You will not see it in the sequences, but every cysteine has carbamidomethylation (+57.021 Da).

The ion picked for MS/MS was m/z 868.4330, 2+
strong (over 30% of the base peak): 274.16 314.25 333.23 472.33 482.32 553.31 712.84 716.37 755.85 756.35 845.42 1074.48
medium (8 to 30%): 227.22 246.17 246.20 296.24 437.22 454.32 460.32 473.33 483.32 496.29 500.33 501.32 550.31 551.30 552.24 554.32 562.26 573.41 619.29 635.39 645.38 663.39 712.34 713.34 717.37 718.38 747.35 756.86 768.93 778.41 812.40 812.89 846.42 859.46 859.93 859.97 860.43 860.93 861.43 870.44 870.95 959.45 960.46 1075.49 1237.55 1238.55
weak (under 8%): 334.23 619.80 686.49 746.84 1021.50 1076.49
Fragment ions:
* 246.20 = y2
* 314.25 = b3-H2O
* 460.32 = y4
* 562.26 = b5
* 573.41 = y5
* 619.29 = b6
* 686.49 = y6
* 859.46 = parent-H2O++
Best match: AEMETGSDQTILTLAR
Estimated probability: 90%
Modified residues: none
Chemical formula: C71H122N20O28S
Bonds covered: 6 of 15
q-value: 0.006
Source protein: Inclusion body clearance protein IML2 (IML2, P47031)
Protein positions: 59-74
Species: Saccharomyces cerevisiae
Neutral mass: 1734.851 Da
Order not fixed by the main ion series: A1-T5, S7-T10, T13-L14, A15-R16

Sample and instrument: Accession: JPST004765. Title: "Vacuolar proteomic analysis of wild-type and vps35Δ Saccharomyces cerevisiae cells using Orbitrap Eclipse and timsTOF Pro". The sample material stems from Saccharomyces cerevisiae. Sample conditions: strain: BY4741; material: isolated vacuoles; genotype: vps35 deletion; time: stationary phase. Proteolytic enzyme: trypsin. MS2 resolution: low (0.5 m/z tolerance).